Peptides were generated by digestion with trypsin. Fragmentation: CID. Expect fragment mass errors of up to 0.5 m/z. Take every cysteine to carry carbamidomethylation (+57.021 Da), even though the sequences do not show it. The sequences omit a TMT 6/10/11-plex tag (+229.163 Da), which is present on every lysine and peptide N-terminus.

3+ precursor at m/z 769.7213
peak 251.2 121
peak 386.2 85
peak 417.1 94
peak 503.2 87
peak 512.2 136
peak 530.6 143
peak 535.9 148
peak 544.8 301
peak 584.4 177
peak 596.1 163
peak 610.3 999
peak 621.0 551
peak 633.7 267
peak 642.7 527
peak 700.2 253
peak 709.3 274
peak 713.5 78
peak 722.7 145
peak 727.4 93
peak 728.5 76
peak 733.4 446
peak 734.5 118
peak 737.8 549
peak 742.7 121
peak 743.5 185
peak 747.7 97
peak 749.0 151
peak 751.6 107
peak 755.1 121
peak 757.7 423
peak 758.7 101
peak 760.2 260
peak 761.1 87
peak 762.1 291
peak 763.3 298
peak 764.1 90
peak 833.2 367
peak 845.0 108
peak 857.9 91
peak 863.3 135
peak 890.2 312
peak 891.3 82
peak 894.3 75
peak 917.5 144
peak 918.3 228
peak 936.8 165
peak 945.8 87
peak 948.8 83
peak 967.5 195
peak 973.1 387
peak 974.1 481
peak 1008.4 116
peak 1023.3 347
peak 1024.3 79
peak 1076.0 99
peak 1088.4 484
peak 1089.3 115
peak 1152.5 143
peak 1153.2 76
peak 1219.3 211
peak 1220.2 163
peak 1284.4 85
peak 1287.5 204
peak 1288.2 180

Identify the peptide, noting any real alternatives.
SSVDSQGPTPVCTPTFLER
Estimated confidence: 0.99

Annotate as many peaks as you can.
y_3 = 417.1 | y_8(2+) = 512.2 | b_9(2+) = 544.8 | y_10(2+) = 610.3 | b_11-H2O(2+) = 633.7 | b_11(2+) = 642.7 | y_12-H2O(2+) = 700.2 | y_12(2+) = 709.3 | b_12-H2O(2+) = 713.5 | b_12(2+) = 722.7 | y_13(2+) = 737.8 | y_6 = 762.1 | b_6 = 833.2 | y_7 = 863.3 | b_7 = 890.2 | b_7 iso1 = 891.3 | b_16-H2O(2+) = 936.8 | b_16(2+) = 945.8 | y_8 = 1023.3 | y_8 iso1 = 1024.3 | b_9 = 1088.4 | b_9 iso1 = 1089.3 | y_10 = 1219.3 | y_10 iso1 = 1220.2 | b_11 = 1284.4

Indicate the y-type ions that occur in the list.
y3, y6, y7, y8, y10, y12 and y13.

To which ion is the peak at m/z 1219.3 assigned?
m/z 1219.3 = y_10; the last 10 residues (PVCTPTFLER), charge 1+.